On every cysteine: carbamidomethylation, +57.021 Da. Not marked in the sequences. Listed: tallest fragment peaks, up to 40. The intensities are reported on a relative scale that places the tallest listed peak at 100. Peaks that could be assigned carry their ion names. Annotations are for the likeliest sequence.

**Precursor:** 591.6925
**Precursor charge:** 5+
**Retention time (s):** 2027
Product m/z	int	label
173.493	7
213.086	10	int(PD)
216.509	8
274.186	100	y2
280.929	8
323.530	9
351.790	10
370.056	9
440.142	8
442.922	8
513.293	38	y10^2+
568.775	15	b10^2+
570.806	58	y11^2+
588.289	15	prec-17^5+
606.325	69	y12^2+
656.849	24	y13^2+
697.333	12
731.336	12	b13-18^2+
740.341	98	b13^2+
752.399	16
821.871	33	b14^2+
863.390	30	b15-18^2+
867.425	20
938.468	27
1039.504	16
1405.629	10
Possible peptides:
* VAAERESQHQLDDYTADAARLGAPDVR (prob. 90%)
PTMs: none | Elemental formula: C123H196N40O45 | Monoisotopic mass: 2953.4278 Da | Intensity explained: 75% | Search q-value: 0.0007 | Precursor neutral mass: 2953.426 Da

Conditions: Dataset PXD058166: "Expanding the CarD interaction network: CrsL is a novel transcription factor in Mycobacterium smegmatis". The sample derives from Mycolicibacterium smegmatis. Experimental condition: material: cells; genotype: wild type (untagged); time: exponential phase (6 h); medium: Middlebrook 7H9 with 0.2% glycerol and 0.05% Tween 80; extract: anti-FLAG immunoprecipitation eluate. The peptides come from proteins digested with trypsin. Tandem mass spectra were obtained on Orbitrap Fusion Lumos by means of HCD fragmentation.